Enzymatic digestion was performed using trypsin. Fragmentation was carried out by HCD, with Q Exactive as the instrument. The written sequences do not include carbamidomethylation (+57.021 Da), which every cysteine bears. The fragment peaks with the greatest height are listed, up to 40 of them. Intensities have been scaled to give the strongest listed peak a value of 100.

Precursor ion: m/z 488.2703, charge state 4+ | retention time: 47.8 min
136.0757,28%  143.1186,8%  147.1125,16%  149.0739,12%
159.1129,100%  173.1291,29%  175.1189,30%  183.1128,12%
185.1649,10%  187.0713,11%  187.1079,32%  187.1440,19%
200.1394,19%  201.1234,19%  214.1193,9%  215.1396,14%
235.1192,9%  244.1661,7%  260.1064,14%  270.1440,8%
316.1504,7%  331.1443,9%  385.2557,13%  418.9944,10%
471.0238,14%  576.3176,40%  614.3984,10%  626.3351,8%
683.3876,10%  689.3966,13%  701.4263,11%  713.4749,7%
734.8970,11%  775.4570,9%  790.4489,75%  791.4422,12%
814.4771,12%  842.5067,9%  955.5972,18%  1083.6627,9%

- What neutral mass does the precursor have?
  1949.052 Da, where the mass equals 4 times (m/z − 1.00728).

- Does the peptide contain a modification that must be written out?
  None.

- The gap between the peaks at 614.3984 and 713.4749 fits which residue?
  The spacing of 99.0765 matches valine (V), whose residue mass is 99.0684.

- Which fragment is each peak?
  m/z 175.12: y1 +R
m/z 385.26: y3 +PL
m/z 614.40: y5 +TK
m/z 713.47: y6 +V
m/z 842.51: y7 +E
m/z 955.60: y8 +L
m/z 1083.66: y9 +Q
m/z 260.11: b2 +MQ

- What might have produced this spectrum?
  #1 MQVNISGHQLEVTKPLR [0.99]

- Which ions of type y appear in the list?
  y1, y3, y5, y6, y7, y8 and y9.